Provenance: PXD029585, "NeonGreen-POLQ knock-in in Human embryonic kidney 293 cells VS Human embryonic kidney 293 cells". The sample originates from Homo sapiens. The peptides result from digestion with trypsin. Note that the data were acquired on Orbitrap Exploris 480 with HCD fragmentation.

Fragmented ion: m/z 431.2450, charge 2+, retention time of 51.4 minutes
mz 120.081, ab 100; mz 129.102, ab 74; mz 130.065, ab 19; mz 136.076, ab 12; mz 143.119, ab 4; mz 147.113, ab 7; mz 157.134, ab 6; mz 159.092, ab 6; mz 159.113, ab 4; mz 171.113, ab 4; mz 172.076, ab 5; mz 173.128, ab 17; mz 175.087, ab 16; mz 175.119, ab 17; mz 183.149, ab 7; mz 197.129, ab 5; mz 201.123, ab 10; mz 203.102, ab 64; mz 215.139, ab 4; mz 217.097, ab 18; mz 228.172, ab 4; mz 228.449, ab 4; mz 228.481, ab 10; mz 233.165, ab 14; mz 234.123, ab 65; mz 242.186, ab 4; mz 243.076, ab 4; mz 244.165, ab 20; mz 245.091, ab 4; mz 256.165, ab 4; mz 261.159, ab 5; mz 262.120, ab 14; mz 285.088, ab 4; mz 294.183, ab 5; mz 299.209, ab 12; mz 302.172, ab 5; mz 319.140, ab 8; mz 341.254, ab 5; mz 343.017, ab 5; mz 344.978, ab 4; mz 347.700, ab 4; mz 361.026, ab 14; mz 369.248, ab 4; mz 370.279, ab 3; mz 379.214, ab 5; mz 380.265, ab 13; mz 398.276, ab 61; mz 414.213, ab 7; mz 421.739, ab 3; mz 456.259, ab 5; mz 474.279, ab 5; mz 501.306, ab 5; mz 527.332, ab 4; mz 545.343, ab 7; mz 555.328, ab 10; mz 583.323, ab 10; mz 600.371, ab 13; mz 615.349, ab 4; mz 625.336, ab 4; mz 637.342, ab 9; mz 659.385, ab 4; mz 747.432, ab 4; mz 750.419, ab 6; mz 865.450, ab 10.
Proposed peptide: NFGIKVPS
ID confidence: confident
Elemental formula: C40H64N10O11 | Backbone bonds with an ion: 5 of 7 | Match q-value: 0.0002 | Protein match: Mitochondrial dicarboxylate carrier (SLC25A10, Q9UBX3) | Position in protein: 280-287 | Species: Homo sapiens | Neutral mass: 860.475 Da
Fragment ions:
203.102 → y2
302.172 → y3
600.371 → y6
747.432 → y7
262.120 → b2
319.140 → b3
659.385 → b6
245.091 → b2-NH3
414.213 → b4-H2O
234.123 → a2
299.209 → int(GIK)
341.254 → int(IKV)
398.276 → int(GIKV)
120.081 → imm. F